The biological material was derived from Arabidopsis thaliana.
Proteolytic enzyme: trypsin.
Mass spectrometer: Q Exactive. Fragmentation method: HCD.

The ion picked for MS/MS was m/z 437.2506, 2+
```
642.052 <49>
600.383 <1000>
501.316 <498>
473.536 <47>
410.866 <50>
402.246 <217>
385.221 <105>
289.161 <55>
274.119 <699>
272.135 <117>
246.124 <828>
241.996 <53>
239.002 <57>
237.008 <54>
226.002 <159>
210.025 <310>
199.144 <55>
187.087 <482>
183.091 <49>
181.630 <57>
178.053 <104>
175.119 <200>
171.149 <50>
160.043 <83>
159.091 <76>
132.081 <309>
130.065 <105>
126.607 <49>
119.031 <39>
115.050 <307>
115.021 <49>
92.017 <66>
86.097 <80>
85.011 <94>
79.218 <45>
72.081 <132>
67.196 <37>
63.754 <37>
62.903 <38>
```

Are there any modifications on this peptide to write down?
No reportable modification.

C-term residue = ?
R, arginine.

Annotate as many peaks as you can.
y1: 175.119
y2: 289.161
y3: 402.246
y4: 501.316
y5: 600.383
b2: 274.119
y2-NH3: 272.135
y3-NH3: 385.221
a2: 246.124
int(VV-CO): 171.149
int(VV): 199.144
Imm-V: 72.081
Imm-L/I: 86.097
Imm-W: 159.091

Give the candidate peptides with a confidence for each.
SWVVLNR
Confidence in the match: 99%

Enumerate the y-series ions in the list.
y1, y2, y3, y4 and y5.

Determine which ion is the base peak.
m/z 600.383 represents y5, namely the last 5 residues (VVLNR), charge 1+.